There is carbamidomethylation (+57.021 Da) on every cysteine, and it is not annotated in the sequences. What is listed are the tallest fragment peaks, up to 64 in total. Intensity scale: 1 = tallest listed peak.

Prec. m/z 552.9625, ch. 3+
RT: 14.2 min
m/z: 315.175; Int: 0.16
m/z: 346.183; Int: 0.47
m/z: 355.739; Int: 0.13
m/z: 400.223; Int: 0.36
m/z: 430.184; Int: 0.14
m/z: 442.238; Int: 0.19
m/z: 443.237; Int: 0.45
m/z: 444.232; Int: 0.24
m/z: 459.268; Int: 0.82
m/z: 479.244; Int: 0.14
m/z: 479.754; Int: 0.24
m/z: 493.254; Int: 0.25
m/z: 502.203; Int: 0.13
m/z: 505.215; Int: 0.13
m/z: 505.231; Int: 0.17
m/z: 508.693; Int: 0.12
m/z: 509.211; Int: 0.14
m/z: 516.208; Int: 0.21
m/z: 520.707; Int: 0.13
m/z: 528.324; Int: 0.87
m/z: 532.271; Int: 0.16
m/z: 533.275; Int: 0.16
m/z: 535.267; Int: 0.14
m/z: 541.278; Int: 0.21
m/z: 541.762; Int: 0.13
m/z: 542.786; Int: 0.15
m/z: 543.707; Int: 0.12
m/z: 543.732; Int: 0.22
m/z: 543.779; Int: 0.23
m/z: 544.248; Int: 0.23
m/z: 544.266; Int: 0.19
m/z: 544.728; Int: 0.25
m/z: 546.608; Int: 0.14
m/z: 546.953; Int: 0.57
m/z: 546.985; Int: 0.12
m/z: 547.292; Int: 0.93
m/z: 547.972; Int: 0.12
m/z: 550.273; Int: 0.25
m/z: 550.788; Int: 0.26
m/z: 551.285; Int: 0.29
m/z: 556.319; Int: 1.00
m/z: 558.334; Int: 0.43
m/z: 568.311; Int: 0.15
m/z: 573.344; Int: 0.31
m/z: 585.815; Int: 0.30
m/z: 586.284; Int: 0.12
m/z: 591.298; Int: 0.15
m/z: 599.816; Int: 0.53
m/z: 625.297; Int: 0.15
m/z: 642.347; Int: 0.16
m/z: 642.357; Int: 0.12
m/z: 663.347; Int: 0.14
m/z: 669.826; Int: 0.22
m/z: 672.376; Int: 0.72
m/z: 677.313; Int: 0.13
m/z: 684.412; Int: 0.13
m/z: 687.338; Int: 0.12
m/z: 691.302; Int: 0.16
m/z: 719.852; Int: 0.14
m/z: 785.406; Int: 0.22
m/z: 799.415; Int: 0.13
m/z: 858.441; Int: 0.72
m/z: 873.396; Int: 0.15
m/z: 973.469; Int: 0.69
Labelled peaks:
* 346.183 = y3 +GNR
* 459.268 = y4 +I
* 558.334 = y5 +V
* 672.376 = y6 +N
* 858.441 = y8 +GE
* 973.469 = y9 +D
* 551.285 = y10(2+) +K
* 315.175 = b3 +RSA
* 443.237 = b4 +Q
* 556.319 = b5 +I
* 684.412 = b6 +K
* 400.223 = b7(2+) +D
* 493.254 = b9(2+) +GE
* 550.273 = b10(2+) +N
* 599.816 = b11(2+) +V
* 442.238 = y4-NH3
* 663.347 = y12-NH3(2+)
* 541.278 = b10-H2O(2+)
* 541.762 = b10-NH3(2+)
* 591.298 = b11-NH3(2+)
* 528.324 = a5
* 546.953 = prec-H2O(3+)
* 547.292 = prec-NH3(3+)
Call: RSAQIKDGENVIGNR (confident, 99%)
Chemical formula: C67H117N25O24 | Share of listed intensity explained: 60% | Bond coverage: 9 of 14 | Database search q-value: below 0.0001 | From protein: Protein RecA (recA, A0A444W2D8) | Position in protein: 229-243 | Observed mass: 1655.866 Da

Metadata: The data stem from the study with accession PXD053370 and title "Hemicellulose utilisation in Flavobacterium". Sample: Flavobacterium sp. F52. The enzyme used for digestion was trypsin. Measured on Orbitrap Fusion.